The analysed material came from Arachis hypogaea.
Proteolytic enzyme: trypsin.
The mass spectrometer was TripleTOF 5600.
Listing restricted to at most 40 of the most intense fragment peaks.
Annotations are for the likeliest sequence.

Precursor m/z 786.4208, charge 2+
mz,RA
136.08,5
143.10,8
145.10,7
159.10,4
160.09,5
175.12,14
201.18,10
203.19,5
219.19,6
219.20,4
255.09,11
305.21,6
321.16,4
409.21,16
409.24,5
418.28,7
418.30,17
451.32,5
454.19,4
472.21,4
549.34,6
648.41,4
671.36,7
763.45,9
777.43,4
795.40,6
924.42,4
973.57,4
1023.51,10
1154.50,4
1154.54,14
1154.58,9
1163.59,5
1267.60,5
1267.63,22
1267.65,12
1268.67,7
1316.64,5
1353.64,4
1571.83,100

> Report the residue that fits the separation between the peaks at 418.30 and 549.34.
Peak-to-peak difference 131.04; matches methionine (M), residue mass 131.04.

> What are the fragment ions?
1571.83 p+
418.30 b1+
409.21 y3+
1154.54 y10+
175.12 y1+
1023.51 y9+
305.21 intact tag
549.34 b2+
795.40 y7+
136.08 imm(Y)
648.41 b3+
321.16 y2-NH3+
777.43 p-H2O++

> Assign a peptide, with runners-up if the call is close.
{"(+304.21)-LMVETGLDAYR": "strong, 90%", "(+304.21)-LMVESGLEAYR": "very weak, 5%"}
Different peptides fit this precursor.

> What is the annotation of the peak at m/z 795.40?
At m/z 795.40 the ion is y7+, which denotes the last 7 residues (TGLDAYR), charge 1+.

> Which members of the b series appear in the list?
b1, b2 and b3.